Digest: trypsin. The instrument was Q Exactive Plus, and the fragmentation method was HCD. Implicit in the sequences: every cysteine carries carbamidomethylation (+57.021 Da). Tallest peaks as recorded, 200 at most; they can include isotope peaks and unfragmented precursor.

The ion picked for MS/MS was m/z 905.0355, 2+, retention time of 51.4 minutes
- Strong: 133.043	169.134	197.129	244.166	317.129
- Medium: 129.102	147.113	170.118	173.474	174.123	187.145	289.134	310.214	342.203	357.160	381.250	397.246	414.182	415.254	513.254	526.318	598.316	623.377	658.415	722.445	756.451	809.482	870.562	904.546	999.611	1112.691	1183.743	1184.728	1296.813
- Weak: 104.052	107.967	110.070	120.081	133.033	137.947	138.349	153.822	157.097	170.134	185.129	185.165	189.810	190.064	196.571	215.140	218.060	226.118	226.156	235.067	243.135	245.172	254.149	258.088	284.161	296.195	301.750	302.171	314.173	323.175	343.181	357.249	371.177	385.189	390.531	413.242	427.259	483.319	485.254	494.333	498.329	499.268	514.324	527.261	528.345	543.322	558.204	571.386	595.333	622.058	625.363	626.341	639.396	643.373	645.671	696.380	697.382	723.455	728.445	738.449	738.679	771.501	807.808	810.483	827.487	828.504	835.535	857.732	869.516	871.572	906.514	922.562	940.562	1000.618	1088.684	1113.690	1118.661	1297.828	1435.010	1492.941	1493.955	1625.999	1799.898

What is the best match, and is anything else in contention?
VGCPVLALEVLSK[hydroxyisobutyryl]IPK
Match confidence: highly likely

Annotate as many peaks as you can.
- y1, 147.113
- y2, 244.166
- y3, 357.249
- y4, 571.386
- y5, 658.415
- y6, 771.501
- y7, 870.562
- y8, 999.611
- y9, 1112.691
- y10, 1183.743
- y11, 1296.813
- y13, 1492.941
- b2, 157.097
- b3, 317.129
- b4, 414.182
- b5, 513.254
- b6, 626.341
- b7, 697.382
- y2-H2O, 226.156
- y13-NH3 2+, 738.449
- a2, 129.102
- a3, 289.134
- a5, 485.254
- int(PVL), 310.214
- int(ALE), 314.173
- int(LEV), 342.203
- int(CPV), 357.160
- int(PVLA), 381.250
- int(LSK[hydroxyisobutyryl]-H2O), 397.246
- int(ALEV), 413.242
- int(LSK[hydroxyisobutyryl]), 415.254
- int(LALE), 427.259
- int(PVLAL), 494.333
- int(VLSK[hydroxyisobutyryl]), 514.324
- int(LSK[hydroxyisobutyryl]I), 528.345
- int(PVLALE), 623.377
- imm(C(cam)), 133.043
- y2 M+1, 245.172
- y7 M+1, 871.572
- y8 M+1, 1000.618
- y9 M+1, 1113.690
- y13 M+1, 1493.955

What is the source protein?
DmX-like protein 2 (Dmxl2, Q8BPN8), residues 1894 to 1909.

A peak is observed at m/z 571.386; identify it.
Assignment for m/z 571.386: y4, i.e. the last 4 residues (KIPK), charge 1+.

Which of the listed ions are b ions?
b2, b3, b4, b5, b6 and b7.